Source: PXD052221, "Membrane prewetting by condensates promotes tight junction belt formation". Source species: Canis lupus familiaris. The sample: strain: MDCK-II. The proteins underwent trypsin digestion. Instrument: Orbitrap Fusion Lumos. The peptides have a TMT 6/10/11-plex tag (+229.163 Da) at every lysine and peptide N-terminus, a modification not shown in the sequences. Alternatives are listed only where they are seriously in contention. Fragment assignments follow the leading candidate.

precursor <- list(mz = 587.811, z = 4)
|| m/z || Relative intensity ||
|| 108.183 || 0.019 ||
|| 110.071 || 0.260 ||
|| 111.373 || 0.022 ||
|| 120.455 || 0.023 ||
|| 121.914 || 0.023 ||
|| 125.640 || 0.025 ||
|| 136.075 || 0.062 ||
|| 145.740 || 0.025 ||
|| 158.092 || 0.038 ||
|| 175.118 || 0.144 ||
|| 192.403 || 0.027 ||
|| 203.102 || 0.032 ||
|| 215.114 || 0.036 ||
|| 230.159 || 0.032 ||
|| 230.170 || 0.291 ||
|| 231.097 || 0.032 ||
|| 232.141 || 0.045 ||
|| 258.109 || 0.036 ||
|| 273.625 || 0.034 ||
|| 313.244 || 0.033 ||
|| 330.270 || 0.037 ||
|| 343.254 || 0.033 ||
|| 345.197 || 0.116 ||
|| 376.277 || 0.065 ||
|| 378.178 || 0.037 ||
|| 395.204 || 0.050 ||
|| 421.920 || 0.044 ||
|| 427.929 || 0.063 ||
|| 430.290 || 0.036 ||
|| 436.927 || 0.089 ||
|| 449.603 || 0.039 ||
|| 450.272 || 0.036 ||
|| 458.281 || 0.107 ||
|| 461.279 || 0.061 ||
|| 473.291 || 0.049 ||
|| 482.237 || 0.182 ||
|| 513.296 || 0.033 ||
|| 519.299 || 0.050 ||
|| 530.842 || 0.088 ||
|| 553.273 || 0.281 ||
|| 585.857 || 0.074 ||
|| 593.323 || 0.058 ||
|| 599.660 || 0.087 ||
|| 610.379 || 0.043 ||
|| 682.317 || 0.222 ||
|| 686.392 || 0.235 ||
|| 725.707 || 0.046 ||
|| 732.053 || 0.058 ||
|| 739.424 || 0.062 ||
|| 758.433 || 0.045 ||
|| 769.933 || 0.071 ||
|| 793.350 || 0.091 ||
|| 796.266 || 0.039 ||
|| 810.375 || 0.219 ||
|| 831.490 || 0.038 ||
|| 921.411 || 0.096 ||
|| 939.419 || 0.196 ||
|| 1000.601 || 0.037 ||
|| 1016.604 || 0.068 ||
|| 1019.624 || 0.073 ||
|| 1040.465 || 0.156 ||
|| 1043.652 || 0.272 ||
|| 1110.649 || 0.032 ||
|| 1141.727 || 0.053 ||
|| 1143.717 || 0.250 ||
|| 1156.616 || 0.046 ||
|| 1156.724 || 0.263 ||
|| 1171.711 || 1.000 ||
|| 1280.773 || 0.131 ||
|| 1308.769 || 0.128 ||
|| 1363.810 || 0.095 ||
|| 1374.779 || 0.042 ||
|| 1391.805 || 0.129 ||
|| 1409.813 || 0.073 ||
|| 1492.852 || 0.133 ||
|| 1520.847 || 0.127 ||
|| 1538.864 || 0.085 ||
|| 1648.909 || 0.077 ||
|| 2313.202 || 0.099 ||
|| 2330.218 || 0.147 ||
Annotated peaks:
110.07	immonium H
136.08	immonium Y
158.09	y1-NH3
175.12	y1
203.10	int(TE-CO)
215.11	y2-NH3
230.17	whole tag
231.10	int(TE)
232.14	y2
258.11	int(EQ)
345.20	b1
378.18	y3-NH3
395.20	y3
430.29	a2
436.93	b7 3+
458.28	b2
473.29	int(DK)
482.24	y4
553.27	y5
682.32	y6
686.39	b4
769.93	b9 2+
793.35	y7-NH3
810.38	y7
921.41	y8-H2O
939.42	y8
1040.47	y9
1043.65	b5
1143.72	a6
1171.71	b6
1280.77	a7
1308.77	b7
1391.81	b8-H2O
1409.81	b8
1520.85	b9-H2O
1538.86	b9
1648.91	b10-H2O
Shortlist: {"DIIDKQHTEQEASYGR": "very strong"}
Chemical formula: C95[13C]8H164N26[15N]2O34
Calculated mass: 2347.2174 Da
Backbone bonds with an ion: 14 of 15
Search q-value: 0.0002
Protein: Unconventional myosin-Id (MYO1D, F1PRN2)
Residues: 325-340
Precursor neutral mass: 2347.215 Da